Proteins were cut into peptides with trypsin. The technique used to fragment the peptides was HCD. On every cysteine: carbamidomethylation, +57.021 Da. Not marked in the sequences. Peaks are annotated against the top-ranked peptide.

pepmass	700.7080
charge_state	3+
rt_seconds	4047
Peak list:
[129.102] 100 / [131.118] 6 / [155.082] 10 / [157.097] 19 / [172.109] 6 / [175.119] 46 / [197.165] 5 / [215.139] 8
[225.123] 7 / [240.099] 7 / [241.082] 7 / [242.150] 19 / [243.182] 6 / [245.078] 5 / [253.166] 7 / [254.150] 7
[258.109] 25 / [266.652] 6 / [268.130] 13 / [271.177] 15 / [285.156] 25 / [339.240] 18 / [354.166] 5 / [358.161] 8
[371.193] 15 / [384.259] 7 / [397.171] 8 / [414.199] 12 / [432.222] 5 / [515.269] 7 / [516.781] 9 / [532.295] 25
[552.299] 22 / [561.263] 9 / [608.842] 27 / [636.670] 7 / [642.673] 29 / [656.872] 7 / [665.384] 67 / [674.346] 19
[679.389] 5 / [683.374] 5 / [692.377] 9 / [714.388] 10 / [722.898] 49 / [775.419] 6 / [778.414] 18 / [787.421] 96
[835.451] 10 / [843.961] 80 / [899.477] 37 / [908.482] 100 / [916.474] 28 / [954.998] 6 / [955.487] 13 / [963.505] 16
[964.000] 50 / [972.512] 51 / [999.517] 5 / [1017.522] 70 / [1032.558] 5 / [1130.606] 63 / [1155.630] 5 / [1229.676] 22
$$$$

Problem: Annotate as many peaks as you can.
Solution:
175.12,y1
532.30,y4
266.65,y4^2+
775.42,y6
1032.56,y8
516.78,y8^2+
552.30,y9^2+
608.84,y10^2+
665.38,y11^2+
722.90,y12^2+
787.42,y13^2+
843.96,y14^2+
908.48,y15^2+
972.51,y16^2+
157.10,b1
285.16,b2
414.20,b3
963.51,b16^2+
515.27,y4-NH3
656.87,y11-NH3^2+
714.39,y12-NH3^2+
778.41,y13-H2O^2+
835.45,y14-NH3^2+
899.48,y15-H2O^2+
964.00,y16-NH3^2+
268.13,b2-NH3
397.17,b3-NH3
129.10,a1
240.10,int QE-H2O
245.08,int ED
258.11,int QE
358.16,int LED
371.19,int QEL

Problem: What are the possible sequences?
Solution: [+43.0058]-IQELEDLLAKEKDNSRR (very high)

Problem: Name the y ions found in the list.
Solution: y1, y4, y6, y8, y9, y10, y11, y12, y13, y14, y15 and y16.

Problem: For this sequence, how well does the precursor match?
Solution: Against the calculated m/z of 700.7063, the error is +2.4 ppm.

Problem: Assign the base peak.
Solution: The ion y15^2+ gives the peak at m/z 908.482; it corresponds to the last 15 residues (ELEDLLAKEKDNSRR), charge 2+.

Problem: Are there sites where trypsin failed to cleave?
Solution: The chain stayed uncut after K10, K12 and R16, which makes 3.